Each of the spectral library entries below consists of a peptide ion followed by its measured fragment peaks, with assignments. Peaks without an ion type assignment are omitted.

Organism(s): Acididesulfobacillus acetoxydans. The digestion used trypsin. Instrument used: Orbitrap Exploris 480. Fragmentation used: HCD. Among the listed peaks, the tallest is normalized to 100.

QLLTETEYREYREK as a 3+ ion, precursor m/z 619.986
> 101.072,6 <a1>
> 129.103,55 <y1-H2O>
> 136.077,5 <imm(Y)>
> 147.114,8 <y1>
> 214.156,25 <a2>
> 224.141,13 <b2-H2O>
> 242.152,11 <b2>
> 258.147,6 <y2-H2O>
> 522.268,23 <y7 2+>
> 586.789,5 <y8 2+>
> 595.323,7 <y4>
> 613.982,87 <p-H2O 3+>
> 637.314,31 <y9 2+>
> 692.834,12 <y10-H2O 2+>
> 693.327,6 <y10-NH3 2+>
> 701.836,40 <y10 2+>
> 743.852,9 <y11-NH3 2+>
> 752.363,100 <y11 2+>
> 799.902,8 <y12-H2O 2+>
> 800.396,12 <y12-NH3 2+>
> 808.904,91 <y12 2+>
> 865.455,15 <y13 2+>
Reliability: 0.99

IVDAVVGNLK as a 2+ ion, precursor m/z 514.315
> 129.103,54 <y1-H2O>
> 147.114,13 <y1>
> 185.166,87 <a2>
> 213.161,26 <b2>
> 270.184,7 <internal-AVV>
> 286.143,19 <internal-VDA>
> 328.190,18 <b3>
> 385.213,10 <internal-VDAV>
> 431.265,25 <y4>
> 530.332,32 <y5>
> 629.404,9 <y6>
> 700.433,29 <y7>
> 815.465,100 <y8>
> 914.541,24 <y9>
Reliability: 0.99

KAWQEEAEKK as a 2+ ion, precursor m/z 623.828
> 101.072,5 <imm(Q)>
> 101.108,7 <a1>
> 129.103,100 <y1-H2O>
> 130.087,16 <y1-NH3>
> 147.114,34 <y1>
> 200.141,6 <b2>
> 275.209,26 <y2>
> 475.292,6 <y4>
> 497.249,4 <b4-NH3>
> 524.261,9 <y8 2+>
> 559.782,12 <y9 2+>
> 614.825,11 <p-H2O 2+>
> 615.318,27 <p-NH3 2+>
> 733.377,13 <y6>
> 772.365,5 <b6>
> 843.411,11 <b7>
> 861.435,13 <y7>
> 972.449,25 <b8>
> 1047.516,28 <y8>
> 1100.539,15 <b9>
> 1118.555,33 <y9>
Reliability: 0.99